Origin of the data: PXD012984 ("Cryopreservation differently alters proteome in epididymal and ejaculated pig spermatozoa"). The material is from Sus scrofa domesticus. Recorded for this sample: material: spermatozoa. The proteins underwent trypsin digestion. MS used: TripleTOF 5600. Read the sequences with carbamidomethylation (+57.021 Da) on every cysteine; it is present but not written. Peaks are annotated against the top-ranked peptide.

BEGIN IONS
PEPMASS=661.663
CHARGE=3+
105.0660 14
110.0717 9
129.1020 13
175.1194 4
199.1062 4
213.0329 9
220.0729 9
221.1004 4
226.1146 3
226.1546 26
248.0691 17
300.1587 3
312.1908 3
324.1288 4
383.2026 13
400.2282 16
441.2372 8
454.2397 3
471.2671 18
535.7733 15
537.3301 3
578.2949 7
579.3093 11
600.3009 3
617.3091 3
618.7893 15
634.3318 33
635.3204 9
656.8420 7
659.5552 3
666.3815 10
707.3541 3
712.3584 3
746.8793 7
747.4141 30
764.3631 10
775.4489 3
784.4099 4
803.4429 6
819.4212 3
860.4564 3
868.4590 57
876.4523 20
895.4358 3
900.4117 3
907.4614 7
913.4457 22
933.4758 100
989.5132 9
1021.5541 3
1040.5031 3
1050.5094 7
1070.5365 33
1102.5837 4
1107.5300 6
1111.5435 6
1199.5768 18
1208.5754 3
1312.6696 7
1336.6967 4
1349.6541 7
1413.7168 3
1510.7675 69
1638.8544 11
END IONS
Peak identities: y1+ +R = 175.1194; y3+ +PQ = 400.2282; y4+ +A = 471.2671; y5+ +Y = 634.3318; y6+ +I = 747.4141; y7+ +E = 876.4523; y8+ +G = 933.4758; y9+ +H = 1070.5365; y9++ = 535.7733; y10+ +E = 1199.5768; y10++ = 600.3009; y11+ +I = 1312.6696; y11++ = 656.8420; y12+ +T = 1413.7168; y12++ = 707.3541; y13+ +P = 1510.7675; y14+ +K = 1638.8544; y15++ +P = 868.4590; y15+++ = 579.3093; b2+ +SC = 248.0691; b7+ = 784.4099; b8+ +E = 913.4457; b9+ +H = 1050.5094; b10+ +G = 1107.5300; b11++ +E = 618.7893; b12+ +I = 1349.6541; y3-NH3+ = 383.2026; y4-NH3+ = 454.2397; y5-NH3+ = 617.3091; y13-H2O++ = 746.8793; b8-H2O+ = 895.4358; a2+ = 220.0729; int PT = 199.1062; int PK = 226.1546; int PTI = 312.1908; int EHG = 324.1288; int PTIE = 441.2372; int PTIEH = 578.2949; int PTIEHG = 635.3204; int PKPTIE = 666.3815; imm. H = 110.0717
First choice: SCPKPTIEHGEIYAPQR, secure, 99%
Modified residues: only the fixed ones; Calculated monoisotopic mass: 1981.9680 Da; Share of listed intensity explained: 84%; Bond coverage: 14 of 16